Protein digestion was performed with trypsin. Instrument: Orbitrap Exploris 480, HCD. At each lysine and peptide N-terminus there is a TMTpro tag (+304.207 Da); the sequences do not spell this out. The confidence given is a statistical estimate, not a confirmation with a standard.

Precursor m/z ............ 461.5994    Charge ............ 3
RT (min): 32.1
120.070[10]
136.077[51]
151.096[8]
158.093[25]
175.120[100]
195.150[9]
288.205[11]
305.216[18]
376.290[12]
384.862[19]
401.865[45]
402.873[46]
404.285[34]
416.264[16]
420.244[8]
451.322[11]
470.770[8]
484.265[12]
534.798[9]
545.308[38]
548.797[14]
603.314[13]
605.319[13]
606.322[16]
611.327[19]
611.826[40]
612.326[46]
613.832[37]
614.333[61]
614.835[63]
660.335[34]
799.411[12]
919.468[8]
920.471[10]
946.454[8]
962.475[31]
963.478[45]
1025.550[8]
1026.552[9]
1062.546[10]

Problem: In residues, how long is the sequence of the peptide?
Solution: It contains 8 residues.

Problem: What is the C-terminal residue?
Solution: Arginine, written R.

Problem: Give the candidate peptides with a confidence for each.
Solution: VYRDEQLR (confidence 0.99)

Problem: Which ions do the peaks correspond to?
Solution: 136.08 imm. Y, 158.09 y1-17, 175.12 y1, 288.21 y2, 305.22 tag ion, 376.29 a1, 404.29 b1, 416.26 y3, 484.27 b5^2, 545.31 y4, 660.34 y5, 799.41 y6-17, 962.48 y7-17

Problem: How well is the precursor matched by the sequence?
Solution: The theoretical value, m/z 461.5952, yields a relative error of +9.0 ppm.

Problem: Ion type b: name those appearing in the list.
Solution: b1 and b5.

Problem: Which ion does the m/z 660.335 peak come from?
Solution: m/z 660.335 represents y5, namely the last 5 residues (DEQLR), charge 1+.

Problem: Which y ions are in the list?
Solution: y1, y2, y3, y4 and y5.